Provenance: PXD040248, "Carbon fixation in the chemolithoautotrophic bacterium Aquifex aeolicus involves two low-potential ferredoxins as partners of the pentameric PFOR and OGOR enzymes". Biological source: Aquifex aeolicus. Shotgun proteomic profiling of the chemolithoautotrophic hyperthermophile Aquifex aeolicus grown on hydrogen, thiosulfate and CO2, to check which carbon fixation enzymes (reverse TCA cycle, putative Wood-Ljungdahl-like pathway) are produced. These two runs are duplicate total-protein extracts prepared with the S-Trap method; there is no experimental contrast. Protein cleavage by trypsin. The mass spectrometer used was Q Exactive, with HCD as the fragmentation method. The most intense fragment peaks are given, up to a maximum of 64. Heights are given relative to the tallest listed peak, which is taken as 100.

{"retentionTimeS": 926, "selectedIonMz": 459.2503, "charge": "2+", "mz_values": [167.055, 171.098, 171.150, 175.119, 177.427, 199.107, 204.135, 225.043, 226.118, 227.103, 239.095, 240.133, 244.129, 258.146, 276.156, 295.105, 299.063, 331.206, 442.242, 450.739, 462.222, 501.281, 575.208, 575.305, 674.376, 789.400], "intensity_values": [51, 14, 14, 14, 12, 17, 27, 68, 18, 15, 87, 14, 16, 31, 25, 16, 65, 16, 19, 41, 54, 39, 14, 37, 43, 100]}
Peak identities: y_2 +EK 276.156, y_4 +GE 462.222, y_5 +I 575.305, y_6 +V 674.376, y_7 +D 789.400, b_2 +KD 244.129, y_2-H2O 258.146, b_2-H2O 226.118, b_2-NH3 227.103, parent-NH3^2 450.739
Suggested sequence: KDVIGEEK
Confidence: 0.99
Modifications: none | Formula: C39H68N10O15 | Error: -0.6 ppm | Share of listed intensity explained: 44% | Protein: Lysine--tRNA ligase (lysS, O67258) | Location: 187-194 | Organism: Aquifex aeolicus | Neutral mass: 916.486 Da